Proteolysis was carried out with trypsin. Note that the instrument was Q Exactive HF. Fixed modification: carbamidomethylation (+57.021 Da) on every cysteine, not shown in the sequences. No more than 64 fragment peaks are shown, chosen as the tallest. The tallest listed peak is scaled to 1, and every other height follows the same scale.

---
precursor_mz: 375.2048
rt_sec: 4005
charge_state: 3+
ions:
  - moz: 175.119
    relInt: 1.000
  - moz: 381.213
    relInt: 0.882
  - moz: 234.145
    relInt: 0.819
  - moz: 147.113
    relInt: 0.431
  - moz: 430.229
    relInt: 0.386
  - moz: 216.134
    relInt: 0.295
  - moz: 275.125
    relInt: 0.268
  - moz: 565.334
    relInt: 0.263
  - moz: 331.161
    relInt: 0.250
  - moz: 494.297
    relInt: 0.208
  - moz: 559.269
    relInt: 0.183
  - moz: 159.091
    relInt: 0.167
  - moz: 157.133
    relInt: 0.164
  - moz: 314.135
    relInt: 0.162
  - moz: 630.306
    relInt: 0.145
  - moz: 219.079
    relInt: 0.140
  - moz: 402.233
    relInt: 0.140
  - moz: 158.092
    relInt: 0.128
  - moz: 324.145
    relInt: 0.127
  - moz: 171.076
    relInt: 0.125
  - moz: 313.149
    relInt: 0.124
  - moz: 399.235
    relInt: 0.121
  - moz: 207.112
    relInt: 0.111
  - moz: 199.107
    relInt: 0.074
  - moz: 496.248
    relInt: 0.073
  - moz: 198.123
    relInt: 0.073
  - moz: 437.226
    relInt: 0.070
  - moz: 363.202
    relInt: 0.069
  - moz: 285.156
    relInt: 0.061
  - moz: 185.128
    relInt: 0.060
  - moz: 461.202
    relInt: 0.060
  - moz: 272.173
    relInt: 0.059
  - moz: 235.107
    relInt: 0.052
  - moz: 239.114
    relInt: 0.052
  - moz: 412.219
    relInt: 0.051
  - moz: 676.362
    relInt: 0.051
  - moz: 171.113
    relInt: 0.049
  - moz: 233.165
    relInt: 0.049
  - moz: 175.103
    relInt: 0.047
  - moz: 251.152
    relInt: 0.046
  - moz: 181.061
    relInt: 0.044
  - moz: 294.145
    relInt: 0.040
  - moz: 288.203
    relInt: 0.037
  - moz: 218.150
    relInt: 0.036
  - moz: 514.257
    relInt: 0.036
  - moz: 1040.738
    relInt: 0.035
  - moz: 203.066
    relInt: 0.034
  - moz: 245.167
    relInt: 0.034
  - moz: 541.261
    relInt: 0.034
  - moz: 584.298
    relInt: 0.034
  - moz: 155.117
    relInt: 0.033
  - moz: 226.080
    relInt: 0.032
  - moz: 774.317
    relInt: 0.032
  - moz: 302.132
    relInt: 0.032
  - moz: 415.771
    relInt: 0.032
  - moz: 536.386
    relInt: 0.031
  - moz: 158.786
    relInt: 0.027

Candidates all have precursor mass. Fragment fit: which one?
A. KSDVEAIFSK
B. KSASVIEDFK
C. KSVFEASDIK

KSDVEAIFSK, option A.

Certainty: 99%
Assigned peaks: {"147.113": "y1", "157.133": "int AI-CO", "185.128": "int AI", "198.123": "b2-H2O", "199.107": "b2-NH3", "203.066": "int SD", "207.112": "int FS-CO", "216.134": "b2", "234.145": "y2", "235.107": "int FS", "302.132": "int SDV", "313.149": "b3-H2O", "314.135": "b3-NH3", "331.161": "b3", "363.202": "y3-H2O", "381.213": "y3", "402.233": "a4", "412.219": "b4-H2O", "430.229": "b4", "494.297": "y4", "541.261": "b5-H2O", "559.269": "b5", "565.334": "y5", "630.306": "b6", "676.362": "y6-H2O"}